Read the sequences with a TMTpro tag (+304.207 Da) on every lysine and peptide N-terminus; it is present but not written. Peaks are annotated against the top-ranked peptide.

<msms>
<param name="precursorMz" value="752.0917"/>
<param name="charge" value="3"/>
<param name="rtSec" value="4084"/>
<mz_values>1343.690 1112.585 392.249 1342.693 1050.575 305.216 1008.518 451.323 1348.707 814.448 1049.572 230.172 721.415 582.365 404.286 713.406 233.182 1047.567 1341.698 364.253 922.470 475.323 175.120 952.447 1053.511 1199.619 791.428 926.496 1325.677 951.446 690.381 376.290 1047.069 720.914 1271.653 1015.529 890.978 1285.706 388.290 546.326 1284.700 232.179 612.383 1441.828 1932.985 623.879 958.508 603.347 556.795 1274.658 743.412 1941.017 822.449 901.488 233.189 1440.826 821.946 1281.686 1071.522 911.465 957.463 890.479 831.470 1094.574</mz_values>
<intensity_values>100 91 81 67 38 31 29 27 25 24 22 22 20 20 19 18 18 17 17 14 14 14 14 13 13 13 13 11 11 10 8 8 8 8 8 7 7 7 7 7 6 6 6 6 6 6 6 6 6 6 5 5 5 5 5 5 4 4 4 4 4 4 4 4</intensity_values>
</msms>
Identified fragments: {"y1": 175.120, "y9": 911.465, "y10": 1008.518, "y11": 1440.826, "y11^2+": 720.914, "y13^2+": 821.946, "y14^2+": 890.479, "b1": 404.286, "b2": 475.323, "b3": 612.383, "b5": 814.448, "b6^2+": 623.879, "a1": 376.290, "tag ion": 305.216, "y13^2+ 13C": 822.449, "y14^2+ 13C": 890.978, "y11 13C": 1441.828}
Proposed peptides:
#1 VAHSDKPGSTSAVSFR 90%
Share of listed intensity explained: 19%
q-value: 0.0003
From protein: Vesicle-associated membrane protein-associated protein A (Vapa, Q9WV55)
Species: Mus musculus
Measured neutral mass: 2253.253 Da
Order taken from the database: S4-D5, G8-F15
Likely also present: SPGGSTMMK (2+), giving y1 451.323, b3 546.326, y2 582.365, b4 603.347, b5 690.381, y3 713.406, b6 791.428, y5 901.488, b7 922.470, y6 958.508, y7 1015.529, b8 1053.511, y8 1112.585

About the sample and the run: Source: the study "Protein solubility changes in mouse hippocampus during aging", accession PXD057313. The analysed material came from Mus musculus. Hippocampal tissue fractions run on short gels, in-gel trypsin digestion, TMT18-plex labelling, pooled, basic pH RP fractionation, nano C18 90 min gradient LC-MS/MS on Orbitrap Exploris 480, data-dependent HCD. Experimental condition: run type: fraction series; material: hippocampus; fraction: 1. The proteins had been digested by trypsin. Tandem mass spectra were obtained on Orbitrap Exploris 480 by means of HCD fragmentation.